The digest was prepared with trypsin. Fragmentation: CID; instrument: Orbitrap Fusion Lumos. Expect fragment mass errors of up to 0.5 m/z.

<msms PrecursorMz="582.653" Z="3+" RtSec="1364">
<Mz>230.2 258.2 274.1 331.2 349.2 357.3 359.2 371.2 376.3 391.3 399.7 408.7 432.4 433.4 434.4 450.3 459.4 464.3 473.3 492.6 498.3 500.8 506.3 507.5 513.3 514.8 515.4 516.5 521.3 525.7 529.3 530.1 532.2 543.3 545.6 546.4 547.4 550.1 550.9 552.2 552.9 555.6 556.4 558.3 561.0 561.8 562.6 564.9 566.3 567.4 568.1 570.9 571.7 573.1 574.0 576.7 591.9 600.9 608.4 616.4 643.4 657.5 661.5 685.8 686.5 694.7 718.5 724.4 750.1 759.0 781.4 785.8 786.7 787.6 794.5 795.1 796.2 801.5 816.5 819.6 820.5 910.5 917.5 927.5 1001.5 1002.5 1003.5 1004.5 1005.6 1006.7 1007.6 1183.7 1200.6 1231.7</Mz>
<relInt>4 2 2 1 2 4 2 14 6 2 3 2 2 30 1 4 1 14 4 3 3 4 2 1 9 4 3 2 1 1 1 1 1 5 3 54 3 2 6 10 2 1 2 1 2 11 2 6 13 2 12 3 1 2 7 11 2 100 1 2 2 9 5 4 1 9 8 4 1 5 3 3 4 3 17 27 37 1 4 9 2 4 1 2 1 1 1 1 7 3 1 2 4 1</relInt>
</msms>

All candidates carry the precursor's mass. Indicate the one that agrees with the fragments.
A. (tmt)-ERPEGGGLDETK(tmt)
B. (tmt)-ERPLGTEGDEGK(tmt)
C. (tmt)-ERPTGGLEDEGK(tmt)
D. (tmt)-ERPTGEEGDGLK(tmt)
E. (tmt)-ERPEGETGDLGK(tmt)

E ((tmt)-ERPEGETGDLGK(tmt)).

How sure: almost certain
Interpreted peaks: b1 at 359.2, b4²⁺ at 371.2, y1 at 376.3, y2 at 433.4, y2 M+1 at 434.4, b6²⁺ at 464.3, b2-NH3 at 498.3, b7²⁺ at 514.8, b2 at 515.4, b8²⁺ at 543.3, y3 at 546.4, y3 M+1 at 547.4, y9²⁺ at 568.1, prec-H2O³⁺ at 576.7, b9²⁺ at 600.9, y10²⁺ at 616.4, y4-H2O at 643.4, b10²⁺ at 657.5, y4 at 661.5, y11²⁺ at 694.7, y5 at 718.5, b5-NH3 at 781.4, y6 at 819.6, y6 M+1 at 820.5, b6-NH3 at 910.5, y8 at 1005.6, y8 M+1 at 1006.7, b9 at 1200.6